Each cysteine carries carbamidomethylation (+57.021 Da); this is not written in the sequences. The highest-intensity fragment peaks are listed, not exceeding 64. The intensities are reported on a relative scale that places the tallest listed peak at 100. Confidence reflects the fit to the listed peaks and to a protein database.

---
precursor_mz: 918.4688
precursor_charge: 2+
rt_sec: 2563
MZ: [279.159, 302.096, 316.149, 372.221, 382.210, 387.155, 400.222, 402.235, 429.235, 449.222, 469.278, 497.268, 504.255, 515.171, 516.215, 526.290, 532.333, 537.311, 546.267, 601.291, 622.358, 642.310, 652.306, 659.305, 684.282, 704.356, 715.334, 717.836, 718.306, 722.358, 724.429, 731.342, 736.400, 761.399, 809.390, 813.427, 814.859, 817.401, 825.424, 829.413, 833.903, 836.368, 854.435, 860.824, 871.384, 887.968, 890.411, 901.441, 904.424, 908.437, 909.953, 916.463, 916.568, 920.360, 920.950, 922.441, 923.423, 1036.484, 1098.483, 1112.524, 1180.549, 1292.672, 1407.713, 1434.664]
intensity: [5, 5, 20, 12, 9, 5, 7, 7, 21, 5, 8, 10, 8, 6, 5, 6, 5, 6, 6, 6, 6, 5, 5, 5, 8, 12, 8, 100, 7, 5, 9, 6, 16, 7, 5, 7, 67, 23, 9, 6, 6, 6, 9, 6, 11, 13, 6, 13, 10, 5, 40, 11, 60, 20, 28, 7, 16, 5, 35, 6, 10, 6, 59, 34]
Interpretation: SVEIPVVEEGEEHALAK
Estimated confidence: 90%
Close rivals: none found
Monoisotopic mass: 1834.9313 Da
Matched intensity: 37%
Backbone bonds with an ion: 7 of 16
Measured neutral mass: 1834.923 Da
Order not shown by the fragments: S1-V2, G10-H13, A14-K17
Ion assignments:
- 717.836: b13++
- 1407.713: y13
- 909.953: precursor-NH3++
- 1434.664: b13
- 429.235: b4
- 316.149: b3
- 704.356: y13++
- 854.435: y8
- 724.429: b7
- 825.424: y15++
- 526.290: b5
- 1112.524: y10
- 1292.672: y12-H2O

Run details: Sample source (organism): Arabidopsis thaliana. The sample: extract: IgG bead affinity purification, in-gel tryptic digest. Digestion enzyme: trypsin. The instrument was maXis.